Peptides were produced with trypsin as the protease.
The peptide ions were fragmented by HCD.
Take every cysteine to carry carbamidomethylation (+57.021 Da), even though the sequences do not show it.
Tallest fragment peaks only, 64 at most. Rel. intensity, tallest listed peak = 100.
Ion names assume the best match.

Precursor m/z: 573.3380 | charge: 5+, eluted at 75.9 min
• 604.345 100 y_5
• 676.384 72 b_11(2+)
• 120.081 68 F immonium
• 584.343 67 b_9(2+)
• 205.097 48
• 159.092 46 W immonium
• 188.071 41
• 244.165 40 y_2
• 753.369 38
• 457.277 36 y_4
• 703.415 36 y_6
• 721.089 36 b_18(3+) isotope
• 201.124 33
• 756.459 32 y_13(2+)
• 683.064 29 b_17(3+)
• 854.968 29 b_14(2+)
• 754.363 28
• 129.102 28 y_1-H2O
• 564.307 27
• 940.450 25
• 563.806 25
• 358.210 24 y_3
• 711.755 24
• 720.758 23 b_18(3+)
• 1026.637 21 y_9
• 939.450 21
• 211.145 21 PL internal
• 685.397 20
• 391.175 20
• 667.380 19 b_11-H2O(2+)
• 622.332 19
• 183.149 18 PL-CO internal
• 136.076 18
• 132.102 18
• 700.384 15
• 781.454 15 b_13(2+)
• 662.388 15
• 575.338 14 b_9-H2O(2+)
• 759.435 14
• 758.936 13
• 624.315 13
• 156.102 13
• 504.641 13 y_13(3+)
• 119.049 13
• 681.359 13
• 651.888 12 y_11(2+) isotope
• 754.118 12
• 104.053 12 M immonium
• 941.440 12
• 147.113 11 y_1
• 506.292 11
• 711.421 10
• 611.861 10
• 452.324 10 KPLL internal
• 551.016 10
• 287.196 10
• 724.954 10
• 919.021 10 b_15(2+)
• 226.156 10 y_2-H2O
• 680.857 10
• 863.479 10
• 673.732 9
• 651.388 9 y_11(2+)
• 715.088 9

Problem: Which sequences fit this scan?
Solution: WRPFIIRPTPSPLM[+15.9949]KPLLVFVNPK - confident